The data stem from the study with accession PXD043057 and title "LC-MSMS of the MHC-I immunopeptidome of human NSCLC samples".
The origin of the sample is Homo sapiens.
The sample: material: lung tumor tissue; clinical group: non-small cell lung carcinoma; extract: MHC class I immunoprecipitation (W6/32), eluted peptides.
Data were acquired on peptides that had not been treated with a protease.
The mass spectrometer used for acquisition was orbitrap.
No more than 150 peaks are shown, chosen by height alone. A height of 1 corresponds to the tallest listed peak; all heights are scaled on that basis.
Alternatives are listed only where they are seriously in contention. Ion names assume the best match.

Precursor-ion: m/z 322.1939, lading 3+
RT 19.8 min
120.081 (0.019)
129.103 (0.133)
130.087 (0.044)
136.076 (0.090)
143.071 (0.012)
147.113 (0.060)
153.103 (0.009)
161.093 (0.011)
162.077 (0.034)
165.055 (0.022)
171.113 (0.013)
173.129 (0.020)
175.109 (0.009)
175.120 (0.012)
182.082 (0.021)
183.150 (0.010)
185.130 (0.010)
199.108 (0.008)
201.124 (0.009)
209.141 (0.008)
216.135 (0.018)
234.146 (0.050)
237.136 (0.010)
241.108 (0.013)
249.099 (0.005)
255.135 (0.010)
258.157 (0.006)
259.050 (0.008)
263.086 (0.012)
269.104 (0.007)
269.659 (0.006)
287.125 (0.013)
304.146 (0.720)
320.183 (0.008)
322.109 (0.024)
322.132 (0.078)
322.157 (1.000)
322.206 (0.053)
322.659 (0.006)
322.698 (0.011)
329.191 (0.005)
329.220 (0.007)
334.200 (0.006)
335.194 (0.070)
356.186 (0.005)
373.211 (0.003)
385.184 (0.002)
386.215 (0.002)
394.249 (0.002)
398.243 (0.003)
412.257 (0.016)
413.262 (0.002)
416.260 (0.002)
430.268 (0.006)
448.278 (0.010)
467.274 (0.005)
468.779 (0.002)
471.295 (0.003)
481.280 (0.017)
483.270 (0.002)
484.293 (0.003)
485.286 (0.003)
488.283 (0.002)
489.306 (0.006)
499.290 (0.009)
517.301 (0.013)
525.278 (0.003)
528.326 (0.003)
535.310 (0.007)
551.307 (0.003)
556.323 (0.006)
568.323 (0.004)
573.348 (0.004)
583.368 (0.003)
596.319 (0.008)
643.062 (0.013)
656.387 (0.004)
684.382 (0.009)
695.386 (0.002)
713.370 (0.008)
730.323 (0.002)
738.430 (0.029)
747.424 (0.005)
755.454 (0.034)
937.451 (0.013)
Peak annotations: 147.113 y(1) | 234.146 y(2) | 335.194 y(3) | 448.278 y(4) | 535.310 y(5) | 329.220 b(3) | 430.268 b(4) | 517.301 b(5) | 129.103 y(1)-18 | 130.087 y(1)-17 | 216.135 y(2)-18 | 412.257 b(4)-18 | 499.290 b(5)-18 | 489.306 a(5) | 413.262 b(4)-18+i
Best hit: KVTTSITSK
How sure: high
Molecular formula: C41H77N11O15; Monoisotopic mass: 963.5601 Da; Error: -0.2 ppm; Cleavages seen: 6 of 8; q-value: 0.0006; Order taken from the database: K1-T3